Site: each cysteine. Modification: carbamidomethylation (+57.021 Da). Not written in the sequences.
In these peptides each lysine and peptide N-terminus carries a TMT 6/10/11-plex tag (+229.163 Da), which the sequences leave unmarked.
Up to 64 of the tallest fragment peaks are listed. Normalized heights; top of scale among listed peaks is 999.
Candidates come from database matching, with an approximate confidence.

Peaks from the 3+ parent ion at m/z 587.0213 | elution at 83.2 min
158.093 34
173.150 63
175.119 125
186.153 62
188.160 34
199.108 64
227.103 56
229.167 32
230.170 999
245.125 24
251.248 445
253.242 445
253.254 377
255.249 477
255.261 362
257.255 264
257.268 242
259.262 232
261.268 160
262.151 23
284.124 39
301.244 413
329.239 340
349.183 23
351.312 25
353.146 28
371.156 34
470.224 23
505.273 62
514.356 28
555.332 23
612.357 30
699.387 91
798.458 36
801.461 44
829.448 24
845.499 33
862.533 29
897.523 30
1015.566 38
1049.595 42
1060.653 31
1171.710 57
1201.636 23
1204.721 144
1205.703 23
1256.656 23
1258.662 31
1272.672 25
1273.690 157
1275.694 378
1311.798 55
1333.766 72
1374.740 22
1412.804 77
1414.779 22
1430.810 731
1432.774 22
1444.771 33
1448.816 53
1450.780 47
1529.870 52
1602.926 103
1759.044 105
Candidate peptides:
* VPEGSVVKGVSSR | confident, 99%
PTMs: only the fixed ones; Monoisotopic mass: 1758.0405 Da; Precursor error: +0.9 ppm; Share of listed intensity explained: 44%; Bonds covered: 12 of 12; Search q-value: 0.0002; Protein's organism: Mytilus galloprovincialis; Neutral mass: 1758.042 Da; Order taken from the database: none
Peak identities: 230.17 = tag ion | 1430.81 = y(12) | 301.24 = a(1) | 329.24 = b(1) | 1204.72 = y(10) | 175.12 = y(1) | 1759.04 = prec | 699.39 = b(5) | 1412.80 = y(12)-H2O | 1333.77 = y(11) | 505.27 = y(5) | 1311.80 = b(9) | 284.12 = int. PEG | 798.46 = b(6) | 158.09 = y(1)-NH3 | 371.16 = int. PEGS | 845.50 = y(6)-NH3 | 612.36 = b(4) | 897.52 = b(7) | 862.53 = y(6) | 514.36 = int. VKG | 245.13 = y(2)-NH3 | 349.18 = y(3) | 470.22 = int. PEGSV | 262.15 = y(2) | 555.33 = b(3)

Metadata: organism=Mytilus galloprovincialis. The sample: material: oocytes; multiplexed conditions: seawater control, DMSO 1.5 M, ethylene glycol 1.5 M, each cryoprotectant with flash freezing or monitored slow freezing; fraction: 6. The protease here was trypsin. Instrument: LTQ Orbitrap Elite.